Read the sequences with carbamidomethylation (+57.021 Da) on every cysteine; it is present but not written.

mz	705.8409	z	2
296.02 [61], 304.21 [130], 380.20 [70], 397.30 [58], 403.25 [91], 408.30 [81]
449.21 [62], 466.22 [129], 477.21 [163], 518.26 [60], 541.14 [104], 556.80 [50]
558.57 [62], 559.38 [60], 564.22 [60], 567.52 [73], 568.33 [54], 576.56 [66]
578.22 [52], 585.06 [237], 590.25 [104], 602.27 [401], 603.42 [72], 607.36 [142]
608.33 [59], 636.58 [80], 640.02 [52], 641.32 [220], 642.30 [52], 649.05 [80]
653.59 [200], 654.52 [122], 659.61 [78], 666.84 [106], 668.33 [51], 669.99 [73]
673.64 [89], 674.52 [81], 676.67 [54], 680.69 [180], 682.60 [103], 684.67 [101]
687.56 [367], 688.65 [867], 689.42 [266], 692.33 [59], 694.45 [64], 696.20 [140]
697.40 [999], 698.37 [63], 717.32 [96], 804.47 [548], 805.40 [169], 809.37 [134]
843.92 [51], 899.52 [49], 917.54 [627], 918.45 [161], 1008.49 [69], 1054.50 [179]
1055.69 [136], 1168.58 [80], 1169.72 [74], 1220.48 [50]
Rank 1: NQNHLSDAQVER
Posterior probability: 0.99
Chemical formula: C56H91N21O22; Monoisotopic mass: 1409.6648 Da; Mass error: +1.8 ppm; Explained intensity: 42%; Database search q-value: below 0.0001; From protein: site-specific DNA-methyltransferase (adenine-specific) (hsdM, A0A0H3K971); Position in protein: 487-498; Species: Staphylococcus aureus; Order taken from the database: A8-Q9, E11-R12
Peaks accounted for:
| m/z | ion |
|---|---|
| 304.21 | y2 |
| 403.25 | y3 |
| 602.27 | y5 |
| 717.32 | y6 |
| 804.47 | y7 |
| 917.54 | y8 |
| 1054.50 | y9 |
| 1168.58 | y10 |
| 585.06 | y10 2+ |
| 649.05 | y11 2+ |
| 607.36 | b5 |
| 694.45 | b6 |
| 809.37 | b7 |
| 1008.49 | b9 |
| 899.52 | y8-H2O |
| 477.21 | b4-NH3 |
| 590.25 | b5-NH3 |
| 466.22 | a4 |
| 603.42 | y5 iso1 |
| 608.33 | b5 iso1 |
| 805.40 | y7 iso1 |
| 918.45 | y8 iso1 |
| 1055.69 | y9 iso1 |
| 1169.72 | y10 iso1 |

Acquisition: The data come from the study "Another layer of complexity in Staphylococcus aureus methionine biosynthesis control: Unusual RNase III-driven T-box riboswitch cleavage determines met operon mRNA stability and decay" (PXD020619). The sample derives from Staphylococcus aureus subsp. aureus str. Newman. Recorded for this sample: strain: Newman; material: cells; medium: chemically defined medium without methionine; treatment: methionine addition after methionine deprivation; dose: 10 mM methionine; time: 60 min after methionine addition; method: Orbitrap Elite, label-free. For digestion, trypsin was used. The fragmentation method was CID. MS2 resolution: low (0.5 m/z tolerance).